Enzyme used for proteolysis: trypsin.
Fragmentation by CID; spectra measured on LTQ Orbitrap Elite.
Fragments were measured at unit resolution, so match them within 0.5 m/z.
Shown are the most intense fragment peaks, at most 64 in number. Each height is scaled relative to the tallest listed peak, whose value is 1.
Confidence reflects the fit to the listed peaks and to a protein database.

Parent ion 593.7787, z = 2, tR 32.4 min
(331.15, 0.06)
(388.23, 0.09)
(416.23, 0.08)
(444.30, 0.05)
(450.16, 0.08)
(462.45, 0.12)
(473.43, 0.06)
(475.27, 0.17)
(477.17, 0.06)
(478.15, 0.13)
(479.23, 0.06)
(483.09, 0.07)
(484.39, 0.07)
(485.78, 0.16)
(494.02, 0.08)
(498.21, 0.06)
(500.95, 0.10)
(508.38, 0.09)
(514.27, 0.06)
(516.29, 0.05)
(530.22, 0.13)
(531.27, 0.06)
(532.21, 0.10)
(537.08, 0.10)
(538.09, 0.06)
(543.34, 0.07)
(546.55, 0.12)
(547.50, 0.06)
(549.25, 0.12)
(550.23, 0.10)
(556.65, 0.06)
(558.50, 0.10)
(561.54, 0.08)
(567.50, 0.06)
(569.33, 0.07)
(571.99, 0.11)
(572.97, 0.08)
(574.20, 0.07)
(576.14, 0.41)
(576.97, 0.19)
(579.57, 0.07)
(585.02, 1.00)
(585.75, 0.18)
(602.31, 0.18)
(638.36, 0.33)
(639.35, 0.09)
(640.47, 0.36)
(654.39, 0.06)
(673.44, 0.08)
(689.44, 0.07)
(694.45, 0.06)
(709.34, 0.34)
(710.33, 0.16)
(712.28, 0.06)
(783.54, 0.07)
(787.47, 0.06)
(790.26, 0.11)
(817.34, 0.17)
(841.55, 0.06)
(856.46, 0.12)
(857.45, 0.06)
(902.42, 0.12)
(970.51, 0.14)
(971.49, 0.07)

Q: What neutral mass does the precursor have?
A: Mass (neutral) 1185.543 Da, computed as (m/z − 1.00728) × 2.

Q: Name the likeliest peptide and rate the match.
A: SENFAYSGGVR - 0.99

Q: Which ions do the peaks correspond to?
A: parent-H2O²⁺ 585.02, y7 709.34, y6 638.36, y5 475.27, y7 iso1 710.33, y9²⁺ 485.78, y9 970.51, b4 478.15, b5 549.25, y8 856.46, b5-NH3 532.21, y4 388.23, y6 iso1 639.35, a4 450.16, y9 iso1 971.49, b6 712.28, y8 iso1 857.45

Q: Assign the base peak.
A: Assignment for m/z 585.02: parent-H2O²⁺, i.e. the whole peptide after loss of water.

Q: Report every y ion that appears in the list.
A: y4, y5, y6, y7, y8 and y9.